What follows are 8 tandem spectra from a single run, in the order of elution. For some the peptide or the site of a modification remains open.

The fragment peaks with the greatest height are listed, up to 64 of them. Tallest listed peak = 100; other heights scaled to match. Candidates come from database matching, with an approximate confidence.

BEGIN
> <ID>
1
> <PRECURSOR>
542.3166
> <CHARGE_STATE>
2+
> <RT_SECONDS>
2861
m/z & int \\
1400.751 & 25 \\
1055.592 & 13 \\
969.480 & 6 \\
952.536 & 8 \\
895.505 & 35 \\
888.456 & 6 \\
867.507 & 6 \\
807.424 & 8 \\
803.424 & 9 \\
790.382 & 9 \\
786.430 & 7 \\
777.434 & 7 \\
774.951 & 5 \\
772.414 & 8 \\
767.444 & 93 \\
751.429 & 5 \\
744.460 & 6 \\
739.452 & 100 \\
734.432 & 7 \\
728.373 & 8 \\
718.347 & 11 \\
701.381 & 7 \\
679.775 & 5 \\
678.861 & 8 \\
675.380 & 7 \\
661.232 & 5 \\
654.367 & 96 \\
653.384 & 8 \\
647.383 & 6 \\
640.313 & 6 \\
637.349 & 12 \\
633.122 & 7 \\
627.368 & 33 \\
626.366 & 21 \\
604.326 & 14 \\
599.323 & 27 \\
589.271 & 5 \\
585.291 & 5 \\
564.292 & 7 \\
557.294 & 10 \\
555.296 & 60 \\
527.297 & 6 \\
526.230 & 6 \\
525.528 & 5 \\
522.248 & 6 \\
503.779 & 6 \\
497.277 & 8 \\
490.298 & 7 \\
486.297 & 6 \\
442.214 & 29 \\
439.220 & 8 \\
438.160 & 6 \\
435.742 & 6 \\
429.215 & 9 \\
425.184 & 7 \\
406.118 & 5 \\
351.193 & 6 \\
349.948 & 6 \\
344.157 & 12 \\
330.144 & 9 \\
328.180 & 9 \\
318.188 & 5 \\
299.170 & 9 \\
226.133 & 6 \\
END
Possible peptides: {"(+57.02)-RGGNIVIQGL": "65%"}
Explained peaks: 299.170 = y3-H2O | 425.184 = b4-NH3 | 442.214 = b4 | 555.296 = b5 | 626.366 = a6 | 637.349 = b6-NH3 | 654.367 = b6 | 739.452 = a7 | 767.444 = b7 | 867.507 = a8 | 895.505 = b8 | 952.536 = b9

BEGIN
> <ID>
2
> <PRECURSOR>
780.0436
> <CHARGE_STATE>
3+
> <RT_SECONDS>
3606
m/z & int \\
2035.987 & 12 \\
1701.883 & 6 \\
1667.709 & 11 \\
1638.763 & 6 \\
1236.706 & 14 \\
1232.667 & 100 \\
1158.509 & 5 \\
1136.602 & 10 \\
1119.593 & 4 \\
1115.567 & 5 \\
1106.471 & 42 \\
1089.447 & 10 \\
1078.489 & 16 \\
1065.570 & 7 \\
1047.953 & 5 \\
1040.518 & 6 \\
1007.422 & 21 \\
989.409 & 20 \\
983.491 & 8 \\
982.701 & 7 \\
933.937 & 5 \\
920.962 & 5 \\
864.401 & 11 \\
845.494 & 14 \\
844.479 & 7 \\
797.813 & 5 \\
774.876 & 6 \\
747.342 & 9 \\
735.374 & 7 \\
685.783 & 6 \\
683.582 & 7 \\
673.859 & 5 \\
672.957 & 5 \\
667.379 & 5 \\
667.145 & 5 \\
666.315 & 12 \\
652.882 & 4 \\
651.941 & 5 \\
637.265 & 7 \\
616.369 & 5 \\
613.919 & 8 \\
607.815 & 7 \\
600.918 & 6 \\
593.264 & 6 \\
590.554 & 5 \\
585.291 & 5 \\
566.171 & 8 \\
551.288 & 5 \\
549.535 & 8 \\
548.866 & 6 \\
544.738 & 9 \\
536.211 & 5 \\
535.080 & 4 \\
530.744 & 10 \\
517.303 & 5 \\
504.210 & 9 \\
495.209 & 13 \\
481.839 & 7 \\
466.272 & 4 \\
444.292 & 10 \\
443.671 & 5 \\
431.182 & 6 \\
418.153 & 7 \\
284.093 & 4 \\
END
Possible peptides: {"NEQHQPEGSVPAGYDIATGVRL": "90%"}
Mods: none | Precursor mass error: -11.1 ppm | Bond coverage: 7 of 21 | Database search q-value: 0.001
Explained peaks: 444.292 = y4 | 495.209 = b9-H2O++ | 504.210 = b9++ | 544.738 = b10-H2O++ | 593.264 = b11-H2O++ | 616.369 = y6 | 637.265 = b5 | 666.315 = b13++ | 844.479 = y8 | 989.409 = b9-H2O | 1007.422 = b9 | 1078.489 = a10 | 1089.447 = b10-NH3 | 1106.471 = b10 | 1232.667 = y12 | 1701.883 = y17

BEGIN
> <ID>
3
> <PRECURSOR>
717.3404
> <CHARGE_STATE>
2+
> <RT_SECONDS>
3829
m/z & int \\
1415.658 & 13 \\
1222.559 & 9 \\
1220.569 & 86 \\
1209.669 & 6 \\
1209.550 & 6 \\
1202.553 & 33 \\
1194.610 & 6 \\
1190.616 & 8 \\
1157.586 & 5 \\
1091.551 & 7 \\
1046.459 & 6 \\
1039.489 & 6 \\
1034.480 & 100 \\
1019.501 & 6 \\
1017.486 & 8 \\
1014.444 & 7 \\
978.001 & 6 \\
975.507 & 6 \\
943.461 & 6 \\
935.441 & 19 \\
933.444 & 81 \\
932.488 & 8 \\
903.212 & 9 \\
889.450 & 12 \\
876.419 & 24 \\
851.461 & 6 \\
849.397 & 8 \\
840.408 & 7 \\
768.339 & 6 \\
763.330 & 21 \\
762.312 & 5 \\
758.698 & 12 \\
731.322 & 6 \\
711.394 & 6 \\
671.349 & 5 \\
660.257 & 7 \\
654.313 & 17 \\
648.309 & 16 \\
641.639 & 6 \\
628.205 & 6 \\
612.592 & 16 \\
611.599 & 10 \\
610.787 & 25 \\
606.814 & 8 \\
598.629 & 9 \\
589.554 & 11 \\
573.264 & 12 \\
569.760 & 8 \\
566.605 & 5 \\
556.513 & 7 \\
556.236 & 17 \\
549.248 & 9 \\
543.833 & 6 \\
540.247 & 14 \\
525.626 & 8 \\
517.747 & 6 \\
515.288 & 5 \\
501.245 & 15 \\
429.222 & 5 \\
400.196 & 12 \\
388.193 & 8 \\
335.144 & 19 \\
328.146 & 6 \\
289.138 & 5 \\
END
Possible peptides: {"(+57.02)-GVWTGLDVDVC(+57.02)R": "70%"}
Explained peaks: 335.144 = y2 | 400.196 = b3 | 501.245 = b4 | 517.747 = y9++ | 540.247 = b5-H2O | 549.248 = y4 | 610.787 = y10++ | 648.309 = y5 | 671.349 = b6 | 763.330 = y6 | 876.419 = y7 | 933.444 = y8 | 1034.480 = y9 | 1202.553 = y10-H2O | 1220.569 = y10

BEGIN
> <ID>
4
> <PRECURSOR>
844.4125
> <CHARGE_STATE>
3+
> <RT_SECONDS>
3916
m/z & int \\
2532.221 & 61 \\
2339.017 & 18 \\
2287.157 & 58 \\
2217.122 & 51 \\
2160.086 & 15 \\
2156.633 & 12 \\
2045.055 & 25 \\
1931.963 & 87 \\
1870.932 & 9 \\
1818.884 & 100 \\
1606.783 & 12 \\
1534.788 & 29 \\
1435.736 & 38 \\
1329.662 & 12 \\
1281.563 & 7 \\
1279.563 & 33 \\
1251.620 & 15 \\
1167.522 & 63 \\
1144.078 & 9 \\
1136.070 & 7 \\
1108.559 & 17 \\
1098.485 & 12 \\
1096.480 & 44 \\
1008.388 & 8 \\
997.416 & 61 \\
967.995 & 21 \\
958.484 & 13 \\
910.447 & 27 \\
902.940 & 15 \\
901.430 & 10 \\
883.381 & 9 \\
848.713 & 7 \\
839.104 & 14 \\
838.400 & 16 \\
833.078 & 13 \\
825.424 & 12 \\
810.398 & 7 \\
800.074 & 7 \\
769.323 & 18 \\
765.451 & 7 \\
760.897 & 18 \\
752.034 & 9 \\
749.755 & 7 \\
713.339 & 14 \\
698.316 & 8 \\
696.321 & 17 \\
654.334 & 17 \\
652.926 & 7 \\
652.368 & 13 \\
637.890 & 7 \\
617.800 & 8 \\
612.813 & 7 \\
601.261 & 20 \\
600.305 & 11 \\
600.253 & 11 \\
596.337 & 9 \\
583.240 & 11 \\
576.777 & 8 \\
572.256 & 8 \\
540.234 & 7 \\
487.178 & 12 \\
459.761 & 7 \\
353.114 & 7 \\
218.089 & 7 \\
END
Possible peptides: {"DEAGNIIPDRAVLAVNNEYTNN(+0.98)K": "65%", "DEAGNIIPDRAVLAVNNEYTN(+0.98)NK": "20%", "DEAGNIIPDRAVLAVNN(+0.98)EYTNNK": "5%"}
Localization is not certain.
Explained peaks (best match): 487.178 = b5 | 540.234 = y9-NH3++ | 576.777 = b11++ | 583.240 = b6-NH3 | 600.253 = b6 | 617.800 = b12-NH3++ | 652.368 = int PDRAVL | 696.321 = b7-NH3 | 713.339 = b7 | 769.323 = y6 | 810.398 = b8 | 838.400 = prec-H2O+++ | 883.381 = y7 | 901.430 = y16-NH3++ | 997.416 = y8 | 1096.480 = y9 | 1108.559 = y20++ | 1144.078 = y21++ | 1167.522 = y10 | 1251.620 = b12 | 1435.736 = b14 | 1534.788 = b15 | 1606.783 = y14 | 1818.884 = y16 | 1931.963 = y17 | 2045.055 = y18 | 2287.157 = y21

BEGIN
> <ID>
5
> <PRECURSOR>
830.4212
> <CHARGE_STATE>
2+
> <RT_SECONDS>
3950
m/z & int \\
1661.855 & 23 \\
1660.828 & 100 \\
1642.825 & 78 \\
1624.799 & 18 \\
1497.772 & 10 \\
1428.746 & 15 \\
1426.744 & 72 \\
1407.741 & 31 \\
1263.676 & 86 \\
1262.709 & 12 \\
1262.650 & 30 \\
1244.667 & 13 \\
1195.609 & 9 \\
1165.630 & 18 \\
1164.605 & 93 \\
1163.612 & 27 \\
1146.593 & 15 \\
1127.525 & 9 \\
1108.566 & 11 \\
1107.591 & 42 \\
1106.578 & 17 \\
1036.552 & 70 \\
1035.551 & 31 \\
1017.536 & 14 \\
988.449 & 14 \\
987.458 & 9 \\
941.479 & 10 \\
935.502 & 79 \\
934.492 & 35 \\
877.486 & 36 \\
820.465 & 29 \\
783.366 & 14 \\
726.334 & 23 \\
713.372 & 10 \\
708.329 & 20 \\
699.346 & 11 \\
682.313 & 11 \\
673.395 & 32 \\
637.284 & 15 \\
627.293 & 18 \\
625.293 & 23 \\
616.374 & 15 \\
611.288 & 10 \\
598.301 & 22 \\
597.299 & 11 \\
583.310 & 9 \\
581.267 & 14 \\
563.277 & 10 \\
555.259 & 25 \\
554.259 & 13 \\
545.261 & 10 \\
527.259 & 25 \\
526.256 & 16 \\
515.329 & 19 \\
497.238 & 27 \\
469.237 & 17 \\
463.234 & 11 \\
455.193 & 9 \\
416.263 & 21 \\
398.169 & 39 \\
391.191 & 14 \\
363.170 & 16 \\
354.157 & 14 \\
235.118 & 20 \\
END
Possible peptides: {"YAYVGATGGFGTVLAGR": "75%"}
Explained peaks: 398.169 = b3 | 416.263 = y4 | 497.238 = b4 | 515.329 = y5 | 554.259 = b5 | 597.299 = a6 | 616.374 = y6 | 625.293 = b6 | 673.395 = y7 | 708.329 = b7-H2O | 713.372 = y15++ | 726.334 = b7 | 783.366 = b8 | 820.465 = y8 | 877.486 = y9 | 934.492 = y10 | 987.458 = b10 | 1017.536 = y11-H2O | 1035.551 = y11 | 1106.578 = y12 | 1127.525 = b12-H2O | 1146.593 = y13-NH3 | 1163.612 = y13 | 1244.667 = y14-H2O | 1407.741 = y15-H2O

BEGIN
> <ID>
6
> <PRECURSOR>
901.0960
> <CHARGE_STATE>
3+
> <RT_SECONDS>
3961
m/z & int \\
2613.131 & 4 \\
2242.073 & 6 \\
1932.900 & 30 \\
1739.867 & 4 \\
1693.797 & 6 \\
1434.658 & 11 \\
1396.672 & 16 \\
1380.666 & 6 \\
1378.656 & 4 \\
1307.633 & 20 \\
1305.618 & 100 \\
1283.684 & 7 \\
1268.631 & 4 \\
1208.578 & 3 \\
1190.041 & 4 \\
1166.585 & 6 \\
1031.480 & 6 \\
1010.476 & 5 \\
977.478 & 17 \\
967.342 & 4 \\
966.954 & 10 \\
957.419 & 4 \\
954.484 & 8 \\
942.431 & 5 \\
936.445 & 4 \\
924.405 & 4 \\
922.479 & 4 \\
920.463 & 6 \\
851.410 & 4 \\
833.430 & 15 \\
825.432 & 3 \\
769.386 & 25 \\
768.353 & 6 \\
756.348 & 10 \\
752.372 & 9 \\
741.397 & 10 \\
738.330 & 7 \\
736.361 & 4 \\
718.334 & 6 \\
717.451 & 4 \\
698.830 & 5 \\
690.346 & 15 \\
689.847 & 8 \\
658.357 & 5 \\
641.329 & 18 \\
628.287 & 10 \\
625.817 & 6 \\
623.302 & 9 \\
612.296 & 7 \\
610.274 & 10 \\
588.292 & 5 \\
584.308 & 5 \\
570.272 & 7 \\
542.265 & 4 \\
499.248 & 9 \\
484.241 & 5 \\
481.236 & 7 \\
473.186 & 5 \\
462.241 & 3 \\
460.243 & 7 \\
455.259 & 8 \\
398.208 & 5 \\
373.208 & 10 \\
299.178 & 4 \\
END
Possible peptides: {"DPQGAC(+57.02)FYPATILTNVTPDM(+15.99)AVFR isolated at M+1": "20%", "HWIDQNAPVYLQVAQDAKDNYGR": "10%", "DPQGAC(+57.02)FYPATILTN(+0.98)VTPDM(+15.99)AVFR": "10%"}
Explained peaks (best match): 658.357 = y12-CH4SO++ | 690.346 = y12++ | 851.410 = y7 | 954.484 = y17-NH3++ | 1434.658 = b13

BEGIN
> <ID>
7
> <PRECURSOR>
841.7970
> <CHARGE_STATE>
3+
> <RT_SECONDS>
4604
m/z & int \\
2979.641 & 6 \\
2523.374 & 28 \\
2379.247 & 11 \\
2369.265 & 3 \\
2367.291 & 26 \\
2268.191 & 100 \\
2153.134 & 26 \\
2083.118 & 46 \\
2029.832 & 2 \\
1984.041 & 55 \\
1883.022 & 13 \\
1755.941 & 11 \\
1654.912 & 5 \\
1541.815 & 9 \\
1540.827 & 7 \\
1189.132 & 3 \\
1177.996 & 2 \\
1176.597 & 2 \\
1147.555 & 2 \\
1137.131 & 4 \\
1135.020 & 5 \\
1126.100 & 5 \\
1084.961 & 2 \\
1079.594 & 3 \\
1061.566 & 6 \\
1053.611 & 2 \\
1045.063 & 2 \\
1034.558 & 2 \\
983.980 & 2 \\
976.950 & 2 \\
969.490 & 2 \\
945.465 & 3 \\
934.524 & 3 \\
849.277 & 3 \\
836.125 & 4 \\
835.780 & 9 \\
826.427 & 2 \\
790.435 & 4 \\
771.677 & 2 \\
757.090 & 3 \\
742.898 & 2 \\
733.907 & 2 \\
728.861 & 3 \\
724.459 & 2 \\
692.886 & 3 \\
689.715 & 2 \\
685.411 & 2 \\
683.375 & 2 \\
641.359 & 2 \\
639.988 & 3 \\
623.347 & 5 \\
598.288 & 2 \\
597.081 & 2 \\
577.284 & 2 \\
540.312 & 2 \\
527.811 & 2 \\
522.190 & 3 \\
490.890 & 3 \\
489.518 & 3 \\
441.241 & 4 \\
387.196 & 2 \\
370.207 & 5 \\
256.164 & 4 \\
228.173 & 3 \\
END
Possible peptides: {"(+57.02)-VVNAVTQTLGTISERPDINTPLK": "35%"}
Explained peaks: 228.173 = a2 | 256.164 = b2 | 370.207 = b3 | 441.241 = b4 | 540.312 = b5 | 623.347 = b6-H2O | 641.359 = b6 | 683.375 = y12-NH3++ | 685.411 = y6 | 733.907 = y13-NH3++ | 835.780 = prec-H2O+++ | 836.125 = prec-NH3+++ | 1053.611 = y9 | 1126.100 = y21-NH3++ | 1189.132 = b22++ | 1540.827 = y14 | 1883.022 = y17 | 1984.041 = y18 | 2083.118 = y19 | 2268.191 = y21 | 2367.291 = y22 | 2523.374 = prec

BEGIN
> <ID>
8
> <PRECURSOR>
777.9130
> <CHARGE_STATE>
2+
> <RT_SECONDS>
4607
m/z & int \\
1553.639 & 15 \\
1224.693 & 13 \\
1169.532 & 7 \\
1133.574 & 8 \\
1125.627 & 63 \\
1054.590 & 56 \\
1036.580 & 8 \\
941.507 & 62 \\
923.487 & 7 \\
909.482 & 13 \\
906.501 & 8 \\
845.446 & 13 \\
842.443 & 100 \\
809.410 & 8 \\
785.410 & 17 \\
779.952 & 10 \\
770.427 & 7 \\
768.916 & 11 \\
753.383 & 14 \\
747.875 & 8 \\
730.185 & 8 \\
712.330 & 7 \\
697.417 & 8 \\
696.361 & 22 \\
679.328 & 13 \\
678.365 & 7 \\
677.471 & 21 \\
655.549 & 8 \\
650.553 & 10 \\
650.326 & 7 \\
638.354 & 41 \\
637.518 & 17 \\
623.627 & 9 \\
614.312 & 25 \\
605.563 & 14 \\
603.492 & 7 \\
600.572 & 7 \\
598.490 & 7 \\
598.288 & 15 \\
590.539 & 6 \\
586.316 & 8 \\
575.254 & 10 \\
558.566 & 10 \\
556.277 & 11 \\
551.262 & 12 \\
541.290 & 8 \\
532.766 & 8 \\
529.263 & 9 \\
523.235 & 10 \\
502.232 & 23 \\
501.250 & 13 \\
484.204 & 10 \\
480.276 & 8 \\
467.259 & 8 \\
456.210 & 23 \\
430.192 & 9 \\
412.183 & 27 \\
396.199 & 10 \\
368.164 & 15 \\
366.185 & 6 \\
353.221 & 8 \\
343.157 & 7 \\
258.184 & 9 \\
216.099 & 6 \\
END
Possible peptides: {"(+57.02)-GESVALVGFGTFSVK": "35%", "GE(+57.02)SVALVGFGTFSVK": "25%"}
Localization is not certain.
Explained peaks (best match): 216.099 = a2 | 412.183 = b4-H2O | 430.192 = b4 | 480.276 = y4 | 586.316 = a6 | 614.312 = b6 | 638.354 = y6 | 785.410 = y7 | 842.443 = y8 | 923.487 = y9-H2O | 941.507 = y9 | 1036.580 = y10-H2O | 1054.590 = y10 | 1125.627 = y11 | 1224.693 = y12

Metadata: Digestion protease: trypsin. What were the spectra measured on? timsTOF Pro.